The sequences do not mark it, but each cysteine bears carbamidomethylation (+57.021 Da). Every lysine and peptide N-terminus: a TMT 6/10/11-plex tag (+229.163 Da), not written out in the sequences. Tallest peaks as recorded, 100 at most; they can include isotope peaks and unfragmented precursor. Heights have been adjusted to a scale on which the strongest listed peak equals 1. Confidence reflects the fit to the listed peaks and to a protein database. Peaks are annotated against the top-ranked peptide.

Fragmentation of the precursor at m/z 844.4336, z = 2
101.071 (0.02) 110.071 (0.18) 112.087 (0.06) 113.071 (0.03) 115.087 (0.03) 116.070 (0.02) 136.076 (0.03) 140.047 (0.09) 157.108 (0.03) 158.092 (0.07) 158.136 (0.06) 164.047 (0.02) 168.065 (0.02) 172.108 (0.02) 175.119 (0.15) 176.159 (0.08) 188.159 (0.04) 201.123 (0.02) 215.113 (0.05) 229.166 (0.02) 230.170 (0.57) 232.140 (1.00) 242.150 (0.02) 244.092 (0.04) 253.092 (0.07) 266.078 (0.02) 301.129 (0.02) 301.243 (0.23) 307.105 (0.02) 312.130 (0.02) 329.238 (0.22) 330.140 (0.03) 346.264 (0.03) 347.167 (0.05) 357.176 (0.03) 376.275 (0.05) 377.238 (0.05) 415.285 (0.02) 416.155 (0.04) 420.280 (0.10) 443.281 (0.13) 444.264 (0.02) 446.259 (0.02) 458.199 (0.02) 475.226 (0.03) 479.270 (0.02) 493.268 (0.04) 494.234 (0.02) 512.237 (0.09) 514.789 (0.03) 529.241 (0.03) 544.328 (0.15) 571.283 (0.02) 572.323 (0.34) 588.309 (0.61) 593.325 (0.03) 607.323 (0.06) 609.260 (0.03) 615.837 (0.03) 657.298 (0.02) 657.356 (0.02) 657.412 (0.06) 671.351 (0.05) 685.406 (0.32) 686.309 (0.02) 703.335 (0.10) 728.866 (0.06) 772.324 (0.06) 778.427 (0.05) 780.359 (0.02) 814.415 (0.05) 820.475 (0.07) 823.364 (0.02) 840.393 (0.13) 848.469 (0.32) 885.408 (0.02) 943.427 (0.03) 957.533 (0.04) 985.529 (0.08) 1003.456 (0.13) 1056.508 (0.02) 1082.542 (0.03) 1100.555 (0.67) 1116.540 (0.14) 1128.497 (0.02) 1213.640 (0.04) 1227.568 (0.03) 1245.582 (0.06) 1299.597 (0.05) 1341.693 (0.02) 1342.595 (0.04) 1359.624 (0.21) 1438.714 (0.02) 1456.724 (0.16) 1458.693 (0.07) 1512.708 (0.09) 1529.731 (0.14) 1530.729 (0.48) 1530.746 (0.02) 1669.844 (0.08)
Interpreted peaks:
| m/z | ion |
|---|---|
| 175.12 | y1 +R |
| 232.14 | y2 +G |
| 347.17 | y3 +D |
| 475.23 | y4 +Q |
| 588.31 | y5 +L |
| 703.34 | y6 +D |
| 840.39 | y7 +H |
| 1003.46 | y8 +Y |
| 1116.54 | y9 +L |
| 1245.58 | y10 +E |
| 1359.62 | y11 +N |
| 329.24 | b1 +V |
| 443.28 | b2 +N |
| 572.32 | b3 +E |
| 685.41 | b4 +L |
| 848.47 | b5 +Y |
| 985.53 | b6 +H |
| 493.27 | b6^2 |
| 1100.56 | b7 +D |
| 1213.64 | b8 +L |
| 607.32 | b8^2 |
| 1341.69 | b9 +Q |
| 671.35 | b9^2 |
| 1456.72 | b10 +D |
| 728.87 | b10^2 |
| 157.11 | y1-18 |
| 158.09 | y1-17 |
| 215.11 | y2-17 |
| 330.14 | y3-17 |
| 458.20 | y4-17 |
| 571.28 | y5-17 |
| 686.31 | y6-17 |
| 823.36 | y7-17 |
| 1227.57 | y10-18 |
| 1342.60 | y11-17 |
| 1082.54 | b7-18 |
| 1438.71 | b10-18 |
| 301.24 | a1 |
| 415.29 | a2 |
| 544.33 | a3 |
| 657.41 | a4 |
| 820.48 | a5 |
| 957.53 | a6 |
| 242.15 | int. LQ |
| 244.09 | int. NE |
| 253.09 | int. HD |
| 301.13 | int. YH |
| 357.18 | int. NEL |
| 416.16 | int. YHD |
| 494.23 | int. HDLQ |
| 529.24 | int. LYHD |
| 101.07 | Q immonium |
| 110.07 | H immonium |
| 112.09 | R-17 immonium |
| 136.08 | Y immonium |
| 230.17 | tag ion |
Putative IDs:
* VNELYHDLQDGR	very strong
Modifications: only the fixed ones
Elemental formula: C70[13C]4H115N20[15N]O24
Monoisotopic mass: 1686.8528 Da
Bonds covered: 11 of 11
Neutral mass: 1686.853 Da
Stretches of unproven order: none

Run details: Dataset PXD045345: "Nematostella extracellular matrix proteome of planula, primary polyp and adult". Organism(s): Nematostella vectensis. The sample: material: decellularized mesoglea (extracellular matrix). Proteolysis: trypsin. The mass spectrometer was Q Exactive.